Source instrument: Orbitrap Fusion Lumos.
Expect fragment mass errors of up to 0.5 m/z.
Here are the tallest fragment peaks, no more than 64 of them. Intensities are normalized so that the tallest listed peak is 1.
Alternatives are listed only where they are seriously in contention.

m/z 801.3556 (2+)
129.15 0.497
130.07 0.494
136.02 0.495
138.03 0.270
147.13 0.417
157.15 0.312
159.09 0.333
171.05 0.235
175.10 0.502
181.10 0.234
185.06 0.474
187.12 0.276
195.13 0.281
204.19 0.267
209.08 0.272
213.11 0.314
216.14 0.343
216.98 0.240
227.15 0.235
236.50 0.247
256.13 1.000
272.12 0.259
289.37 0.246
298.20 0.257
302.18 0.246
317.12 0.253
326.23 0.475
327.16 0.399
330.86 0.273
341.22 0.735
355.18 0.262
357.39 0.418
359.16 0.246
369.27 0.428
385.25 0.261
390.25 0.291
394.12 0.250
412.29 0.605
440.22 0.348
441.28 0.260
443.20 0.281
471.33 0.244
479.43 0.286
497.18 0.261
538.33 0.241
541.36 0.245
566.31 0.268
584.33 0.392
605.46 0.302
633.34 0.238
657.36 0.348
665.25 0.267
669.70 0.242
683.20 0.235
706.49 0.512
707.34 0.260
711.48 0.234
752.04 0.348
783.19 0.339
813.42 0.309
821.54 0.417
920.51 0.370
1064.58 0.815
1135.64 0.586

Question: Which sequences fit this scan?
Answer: AS(ph)DLAGSVDTGSAGSVK, probability 99%

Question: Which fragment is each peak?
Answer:
b3-H3PO4+	256.13
y12+	1064.58
y13+	1135.64
y8+	706.49
y1-H2O+	129.15
a3+	326.23
b4-H3PO4+	369.27
y9+	821.54
y1+	147.13
b7-H3PO4+	584.33
y10+	920.51
b5-H3PO4+	440.22
y7+	605.46
y4+	390.25
b7-NH3+	665.25
b6-H3PO4+	497.18
y8+ M+1	707.34
b5+	538.33

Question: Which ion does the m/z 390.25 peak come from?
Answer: Assignment for m/z 390.25: y4+, i.e. the last 4 residues (GSVK), charge 1+.

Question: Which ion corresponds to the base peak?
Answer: Identity of m/z 256.13: b3-H3PO4+ - the first 3 residues (ASD), charge 1+ after loss of phosphoric acid.